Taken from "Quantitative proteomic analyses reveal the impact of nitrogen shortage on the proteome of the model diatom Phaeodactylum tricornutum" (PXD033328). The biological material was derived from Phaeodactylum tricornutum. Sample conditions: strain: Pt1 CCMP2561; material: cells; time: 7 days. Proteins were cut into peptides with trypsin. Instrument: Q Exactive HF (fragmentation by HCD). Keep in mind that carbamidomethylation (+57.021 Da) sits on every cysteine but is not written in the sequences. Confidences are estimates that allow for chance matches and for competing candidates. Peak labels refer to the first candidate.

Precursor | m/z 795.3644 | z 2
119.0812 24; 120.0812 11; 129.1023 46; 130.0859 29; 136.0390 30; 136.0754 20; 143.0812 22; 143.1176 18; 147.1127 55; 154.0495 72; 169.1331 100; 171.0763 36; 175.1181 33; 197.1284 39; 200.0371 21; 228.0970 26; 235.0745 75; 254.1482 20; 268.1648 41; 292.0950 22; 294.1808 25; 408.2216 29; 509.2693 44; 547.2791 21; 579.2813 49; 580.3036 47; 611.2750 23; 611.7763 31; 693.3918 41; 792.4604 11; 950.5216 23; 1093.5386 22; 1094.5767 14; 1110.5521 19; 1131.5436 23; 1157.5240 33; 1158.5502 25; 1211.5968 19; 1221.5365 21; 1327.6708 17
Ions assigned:
y1 +K 147.11
y2 +F 294.18
y3 +N 408.22
y4 +T 509.27
y5 +A 580.30
y6 +L 693.39
y7 +V 792.46
y9 +SA 950.52
y10 +C 1110.55
y11 +T 1211.60
b2 +SM(+15.99) 235.07
b3 +G 292.10
y1-18 129.10
y1-17 130.09
y10-17 1093.54
y10-17^2 547.28
b2-64 171.08
b3-64 228.10
F immonium 120.08
Likeliest peptide: SM(+15.99)GSTCSAVLATNFK - 99%
Chemical formula: C65H108N18O24S2
Mass error: -5.2 ppm
Matched intensity: 47%
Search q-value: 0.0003
Residues whose order the peaks leave open: S1-M2, S7-A8